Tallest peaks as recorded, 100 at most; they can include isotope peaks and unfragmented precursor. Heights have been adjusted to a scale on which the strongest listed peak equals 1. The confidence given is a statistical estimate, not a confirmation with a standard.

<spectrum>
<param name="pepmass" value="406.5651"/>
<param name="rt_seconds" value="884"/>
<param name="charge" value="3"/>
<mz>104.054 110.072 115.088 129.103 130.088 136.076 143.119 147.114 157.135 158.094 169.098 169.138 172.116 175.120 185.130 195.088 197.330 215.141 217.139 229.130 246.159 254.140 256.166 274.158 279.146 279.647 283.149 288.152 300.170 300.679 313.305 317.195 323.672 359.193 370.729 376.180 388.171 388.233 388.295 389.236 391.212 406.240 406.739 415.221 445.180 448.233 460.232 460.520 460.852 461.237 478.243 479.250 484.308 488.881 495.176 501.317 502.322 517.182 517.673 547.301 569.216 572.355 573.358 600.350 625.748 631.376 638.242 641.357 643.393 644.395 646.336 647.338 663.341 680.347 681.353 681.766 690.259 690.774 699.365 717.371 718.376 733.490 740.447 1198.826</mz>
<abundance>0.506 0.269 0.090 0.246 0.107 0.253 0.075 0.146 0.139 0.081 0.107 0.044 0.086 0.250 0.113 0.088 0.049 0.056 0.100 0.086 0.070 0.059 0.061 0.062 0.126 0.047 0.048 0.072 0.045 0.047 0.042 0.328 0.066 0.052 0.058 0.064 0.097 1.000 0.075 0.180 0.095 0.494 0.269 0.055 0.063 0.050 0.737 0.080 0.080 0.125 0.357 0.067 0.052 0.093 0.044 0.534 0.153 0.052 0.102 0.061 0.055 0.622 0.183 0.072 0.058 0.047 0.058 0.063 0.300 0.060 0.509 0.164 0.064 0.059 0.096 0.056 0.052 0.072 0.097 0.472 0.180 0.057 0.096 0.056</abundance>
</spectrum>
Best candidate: HGPVSPAALAAAR
ID confidence: firm
PTMs: none | Mass error: +4.8 ppm | Cleavages seen: 10 of 12 | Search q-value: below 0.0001 | Measured neutral mass: 1216.673 Da | Order not shown by the fragments: H1-G2, P3-V4
Annotated peaks:
  175.12 y1
  246.16 y2
  317.20 y3
  388.23 y4
  501.32 y5
  572.36 y6
  643.39 y7
  740.45 y8
  370.73 y8^2
  195.09 b2
  391.21 b4
  478.24 b5
  288.15 b6^2
  646.34 b7
  323.67 b7^2
  717.37 b8
  359.19 b8^2
  158.09 y1-17
  229.13 y2-17
  300.17 y3-17
  460.23 b5-18
  279.15 b6-18^2
  699.37 b8-18
  157.14 internal AL-28
  169.10 internal PA
  185.13 internal AL
  256.17 internal AAL
  110.07 imm. H
  279.65 b6-18^2+i
  389.24 y4+i
  461.24 b5-18+i
  479.25 b5+i
  502.32 y5+i
  573.36 y6+i
  644.40 y7+i
  647.34 b7+i
  718.38 b8+i

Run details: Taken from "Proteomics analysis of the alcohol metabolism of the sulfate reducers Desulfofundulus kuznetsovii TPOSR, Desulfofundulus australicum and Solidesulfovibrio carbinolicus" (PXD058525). Conditions of this sample: material: cells; genotype: wild type; treatment: electron donor: ethanol; dose: 20 mM; medium: sulfate basal medium with cobalt and vitamin B12; time: mid-exponential phase. Proteolytic enzyme: trypsin. Spectra from Orbitrap Exploris 480, fragmentation method HCD.